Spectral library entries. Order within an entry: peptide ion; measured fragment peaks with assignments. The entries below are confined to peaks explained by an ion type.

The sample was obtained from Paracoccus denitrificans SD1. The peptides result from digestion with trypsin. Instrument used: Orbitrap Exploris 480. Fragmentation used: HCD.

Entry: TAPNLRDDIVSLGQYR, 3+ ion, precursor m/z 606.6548
136.0756	5	Y immonium
145.0971	44	a2
173.0919	17	b2
173.1286	9	int(SL-CO)
175.1189	14	y1
187.1076	3	int(VS)
200.1403	2	int(NL-CO)
201.1234	6	int(SL)
228.1335	2	int(NL)
321.1567	2	y2-NH3
523.2621	39	y4
549.2917	2	y14(3+)
636.3466	17	y5
711.3411	14	int(PNLRDD)
723.3776	57	y6
774.9109	3	y13(2+)
814.9212	6	y14-NH3(2+)
822.4461	12	y7
823.4365	100	y14(2+)
883.4277	7	b8
996.5157	9	b9
Estimated probability: 0.99

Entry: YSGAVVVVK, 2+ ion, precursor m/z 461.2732
72.0815	6	V immonium
84.0813	2	K-NH3 immonium
129.1024	5	y1-H2O
130.0861	3	y1-NH3
136.0757	100	Y immonium
145.0604	1	int(SG)
147.1127	7	y1
199.1440	2	int(VV)
216.0980	2	int(SGA)
223.1076	28	a2
228.1348	3	int(GAV)
233.0925	1	b2-H2O
246.1802	6	y2
251.1025	9	b2
290.1139	3	b3-H2O
298.2124	2	int(VVV)
308.1246	1	b3
315.1653	4	int(SGAV)
327.2021	9	int(GAVV)
345.2489	5	y3
444.3182	5	y4
543.3872	3	y5
614.4257	2	y6
671.4443	18	y7
758.4758	20	y8
Estimated probability: 0.99